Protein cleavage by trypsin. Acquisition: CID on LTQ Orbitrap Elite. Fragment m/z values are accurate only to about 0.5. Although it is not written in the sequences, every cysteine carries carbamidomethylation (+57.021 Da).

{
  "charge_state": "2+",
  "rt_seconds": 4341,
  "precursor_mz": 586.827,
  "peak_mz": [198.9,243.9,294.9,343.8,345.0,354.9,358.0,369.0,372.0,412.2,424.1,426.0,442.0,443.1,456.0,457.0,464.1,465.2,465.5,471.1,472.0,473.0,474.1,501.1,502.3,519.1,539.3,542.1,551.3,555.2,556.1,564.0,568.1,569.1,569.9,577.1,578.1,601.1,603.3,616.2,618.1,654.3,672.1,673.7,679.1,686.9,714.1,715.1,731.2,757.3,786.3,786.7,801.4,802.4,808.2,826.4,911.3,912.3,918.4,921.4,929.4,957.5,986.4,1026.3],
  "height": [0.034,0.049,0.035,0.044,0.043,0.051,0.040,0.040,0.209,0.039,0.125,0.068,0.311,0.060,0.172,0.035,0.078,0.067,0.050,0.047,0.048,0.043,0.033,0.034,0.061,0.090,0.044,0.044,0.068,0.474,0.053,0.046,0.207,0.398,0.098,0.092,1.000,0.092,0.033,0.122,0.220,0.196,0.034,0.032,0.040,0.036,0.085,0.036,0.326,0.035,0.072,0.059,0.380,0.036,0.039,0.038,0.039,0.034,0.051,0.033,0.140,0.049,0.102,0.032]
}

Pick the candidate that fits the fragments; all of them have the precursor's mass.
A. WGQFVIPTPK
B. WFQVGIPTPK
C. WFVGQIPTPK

A, WGQFVIPTPK. The number of matched b and y ions is 14 for A, 9 for B and 9 for C.

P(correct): 99%
Peak identities:
ion	m/z
precursor-H2O++	578.1
y5	555.2
y7	801.4
b6	731.2
y4	442.0
b5	618.1
b3	372.0
y6	654.3
y8 or b8	929.4
y4-H2O	424.1
y9	986.4
b5-NH3	601.1
b4	519.1
y4 iso1	443.1
y5 iso1	556.1
b3-NH3	354.9
y3	345.0
y7 iso1	802.4
b4-H2O	501.1